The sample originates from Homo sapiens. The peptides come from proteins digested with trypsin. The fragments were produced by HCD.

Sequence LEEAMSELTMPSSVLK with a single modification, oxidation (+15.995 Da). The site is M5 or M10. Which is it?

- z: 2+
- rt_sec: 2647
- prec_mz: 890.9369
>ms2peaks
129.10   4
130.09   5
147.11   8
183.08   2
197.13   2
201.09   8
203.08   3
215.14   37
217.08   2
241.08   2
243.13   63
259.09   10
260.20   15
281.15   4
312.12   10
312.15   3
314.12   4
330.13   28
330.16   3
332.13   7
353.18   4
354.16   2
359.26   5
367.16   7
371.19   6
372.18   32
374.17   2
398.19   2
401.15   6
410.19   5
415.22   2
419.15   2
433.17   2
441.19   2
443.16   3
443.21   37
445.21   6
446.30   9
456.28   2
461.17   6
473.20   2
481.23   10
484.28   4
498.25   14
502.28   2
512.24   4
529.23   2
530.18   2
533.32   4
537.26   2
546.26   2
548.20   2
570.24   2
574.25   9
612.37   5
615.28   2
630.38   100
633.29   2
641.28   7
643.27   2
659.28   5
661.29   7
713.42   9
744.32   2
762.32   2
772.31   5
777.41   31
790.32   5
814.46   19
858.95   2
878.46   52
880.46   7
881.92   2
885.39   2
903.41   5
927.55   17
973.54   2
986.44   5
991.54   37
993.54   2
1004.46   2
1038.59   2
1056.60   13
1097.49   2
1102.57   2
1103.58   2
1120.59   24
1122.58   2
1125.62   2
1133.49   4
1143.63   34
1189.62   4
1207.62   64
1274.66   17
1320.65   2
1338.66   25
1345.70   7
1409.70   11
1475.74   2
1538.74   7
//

M10 carries the modification: LEEAMSELTM(+15.99)PSSVLK. Putting the modification on M10 matches y8 at 878.46, y9 at 991.54 and y11 at 1207.62; putting it on M5 does not.

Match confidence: 99%
Peak annotations: 630.38 y6, 1207.62 y11, 243.13 b2, 878.46 y8, 215.14 a2, 443.21 b4, 991.54 y9, 1143.63 y11-CH4SO, 372.18 b3, 777.41 y7, 330.13 int. EEA, 1338.66 y12, 1120.59 y10, 814.46 y8-CH4SO, 927.55 y9-CH4SO, 1274.66 y12-CH4SO, 260.20 y2, 1409.70 y13, 312.12 int. EEA-H2O, 259.09 int. EE, 446.30 y4, 574.25 b5, 713.42 y7-CH4SO, 147.11 y1, 201.09 int. EA, 1538.74 y14, 332.13 int. EAM, 661.29 b6, 1345.70 y13-CH4SO, 371.19 int. PSSV, 461.17 int. EEAM, 359.26 y3, 612.37 y6-H2O, 130.09 y1-NH3, 986.44 b9-H2O, 772.31 b7-H2O, 903.41 b8, 129.10 y1-H2O, 314.12 int. EAM-H2O, 484.28 int. PSSVL, 1133.49 b10-H2O, 1189.62 y11-H2O, 533.32 y5, 203.08 int. AM, 330.16 int. SEL, 415.22 a4, 241.08 int. EE-H2O, 643.27 b6-H2O, 433.17 int. TM(+15.99)PS, 546.26 a5, 633.29 a6, 217.08 int. SE, 973.54 y9-H2O, 183.08 int. EA-H2O, 1004.46 b9, 354.16 b3-H2O, 1320.65 y12-H2O, 885.39 b8-H2O, 1102.57 y10-H2O